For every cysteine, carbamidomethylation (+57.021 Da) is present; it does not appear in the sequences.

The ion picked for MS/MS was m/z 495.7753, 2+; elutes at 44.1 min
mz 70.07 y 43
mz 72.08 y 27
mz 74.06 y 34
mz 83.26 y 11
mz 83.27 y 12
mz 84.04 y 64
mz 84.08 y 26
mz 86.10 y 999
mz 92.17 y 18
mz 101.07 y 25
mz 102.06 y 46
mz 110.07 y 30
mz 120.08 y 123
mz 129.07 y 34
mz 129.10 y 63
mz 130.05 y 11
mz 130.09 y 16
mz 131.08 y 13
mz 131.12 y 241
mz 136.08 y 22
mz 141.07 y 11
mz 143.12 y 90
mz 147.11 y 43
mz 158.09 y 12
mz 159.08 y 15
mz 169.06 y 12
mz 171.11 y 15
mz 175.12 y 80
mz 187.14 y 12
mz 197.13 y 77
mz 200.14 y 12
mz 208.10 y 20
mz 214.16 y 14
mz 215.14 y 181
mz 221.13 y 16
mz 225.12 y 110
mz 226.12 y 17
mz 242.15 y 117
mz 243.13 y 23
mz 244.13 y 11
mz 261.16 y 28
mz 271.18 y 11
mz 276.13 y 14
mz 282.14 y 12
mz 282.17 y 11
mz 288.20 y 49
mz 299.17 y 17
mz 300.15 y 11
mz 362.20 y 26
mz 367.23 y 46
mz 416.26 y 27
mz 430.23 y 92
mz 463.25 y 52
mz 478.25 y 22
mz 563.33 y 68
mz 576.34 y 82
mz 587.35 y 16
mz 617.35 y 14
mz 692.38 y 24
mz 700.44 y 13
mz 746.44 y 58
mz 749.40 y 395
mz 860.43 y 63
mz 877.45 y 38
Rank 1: LQGEFQLR - 0.99
Mods: none; Calculated monoisotopic mass: 989.5294 Da; Precursor mass error: +6.7 ppm; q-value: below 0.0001; Protein match: Cytoplasmic dynein 1 heavy chain 1 (Dync1h1, Q9JHU4); Taxon: Mus musculus; Stretches of unproven order: none
Ion assignments:
mz 70.07 y 43 ion unassigned
mz 72.08 y 27 ion unassigned
mz 74.06 y 34 ion unassigned
mz 83.26 y 11 ion unassigned
mz 83.27 y 12 ion unassigned
mz 84.04 y 64 ion imm. E-H2O
mz 84.08 y 26 ion unassigned
mz 86.10 y 999 ion imm. L/I
mz 92.17 y 18 ion unassigned
mz 101.07 y 25 ion imm. Q
mz 102.06 y 46 ion imm. E
mz 110.07 y 30 ion unassigned
mz 120.08 y 123 ion imm. F
mz 129.07 y 34 ion unassigned
mz 129.10 y 63 ion unassigned
mz 130.05 y 11 ion unassigned
mz 130.09 y 16 ion unassigned
mz 131.08 y 13 ion unassigned
mz 131.12 y 241 ion unassigned
mz 136.08 y 22 ion unassigned
mz 141.07 y 11 ion unassigned
mz 143.12 y 90 ion unassigned
mz 147.11 y 43 ion unassigned
mz 158.09 y 12 ion y1-NH3
mz 159.08 y 15 ion unassigned
mz 169.06 y 12 ion unassigned
mz 171.11 y 15 ion unassigned
mz 175.12 y 80 ion y1
mz 187.14 y 12 ion unassigned
mz 197.13 y 77 ion unassigned
mz 200.14 y 12 ion unassigned
mz 208.10 y 20 ion unassigned
mz 214.16 y 14 ion a2
mz 215.14 y 181 ion unassigned
mz 221.13 y 16 ion unassigned
mz 225.12 y 110 ion b2-NH3
mz 226.12 y 17 ion unassigned
mz 242.15 y 117 ion b2
mz 243.13 y 23 ion unassigned
mz 244.13 y 11 ion unassigned
mz 261.16 y 28 ion unassigned
mz 271.18 y 11 ion a3
mz 276.13 y 14 ion internal-FQ
mz 282.14 y 12 ion b3-NH3
mz 282.17 y 11 ion y4++
mz 288.20 y 49 ion y2
mz 299.17 y 17 ion b3
mz 300.15 y 11 ion unassigned
mz 362.20 y 26 ion unassigned
mz 367.23 y 46 ion unassigned
mz 416.26 y 27 ion y3
mz 430.23 y 92 ion y7-H2O++
mz 463.25 y 52 ion unassigned
mz 478.25 y 22 ion unassigned
mz 563.33 y 68 ion y4
mz 576.34 y 82 ion unassigned
mz 587.35 y 16 ion unassigned
mz 617.35 y 14 ion unassigned
mz 692.38 y 24 ion unassigned
mz 700.44 y 13 ion unassigned
mz 746.44 y 58 ion unassigned
mz 749.40 y 395 ion y6
mz 860.43 y 63 ion y7-NH3
mz 877.45 y 38 ion y7

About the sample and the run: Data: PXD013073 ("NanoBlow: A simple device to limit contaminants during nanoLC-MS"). The sample was taken from Mus musculus. Conditions of this sample: material: brain tryptic digest; dose: 100 ng peptide injected. Protein cleavage by trypsin. Spectra were recorded on Q Exactive using HCD fragmentation.